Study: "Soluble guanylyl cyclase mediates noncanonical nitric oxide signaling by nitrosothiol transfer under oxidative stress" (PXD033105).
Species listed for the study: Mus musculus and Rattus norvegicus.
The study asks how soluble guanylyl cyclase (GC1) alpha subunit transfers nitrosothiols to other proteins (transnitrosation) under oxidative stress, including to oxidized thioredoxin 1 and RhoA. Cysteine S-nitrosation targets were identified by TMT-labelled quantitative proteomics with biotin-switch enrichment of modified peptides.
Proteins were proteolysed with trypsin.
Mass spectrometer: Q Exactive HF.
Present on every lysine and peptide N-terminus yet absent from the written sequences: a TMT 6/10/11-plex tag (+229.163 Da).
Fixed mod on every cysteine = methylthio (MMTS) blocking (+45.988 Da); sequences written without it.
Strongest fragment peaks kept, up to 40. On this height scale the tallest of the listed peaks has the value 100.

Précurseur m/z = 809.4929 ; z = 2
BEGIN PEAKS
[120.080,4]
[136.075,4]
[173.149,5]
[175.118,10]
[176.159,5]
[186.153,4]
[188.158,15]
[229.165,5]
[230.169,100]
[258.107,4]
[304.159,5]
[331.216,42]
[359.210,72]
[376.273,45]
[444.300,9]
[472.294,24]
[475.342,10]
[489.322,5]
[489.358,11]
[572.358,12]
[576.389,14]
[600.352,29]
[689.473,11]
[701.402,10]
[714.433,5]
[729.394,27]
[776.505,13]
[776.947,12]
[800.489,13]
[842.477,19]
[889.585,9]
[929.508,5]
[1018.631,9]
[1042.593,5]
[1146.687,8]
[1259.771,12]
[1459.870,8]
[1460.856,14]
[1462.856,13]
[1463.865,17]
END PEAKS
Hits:
#1 ELQELSLSIK [almost certain]
Modifications: only the fixed ones; Elemental formula: C67[13C]8H130N14[15N]2O22; Precursor mass error: -2.6 ppm; Measured neutral mass: 1616.971 Da; Residues whose order the peaks leave open: none
Fragment ions:
mz,ion
230.169,cleaved tag
258.107,internal-QE
331.216,a1
359.210,b1
376.273,y1
444.300,a2
472.294,b2
489.358,y2
572.358,a3
576.389,y3
600.352,b3
689.473,y4
701.402,a4
729.394,b4
776.505,y5
800.489,precursor-18(2+)
842.477,b5
889.585,y6
929.508,b6
1018.631,y7
1042.593,b7
1146.687,y8
1259.771,y9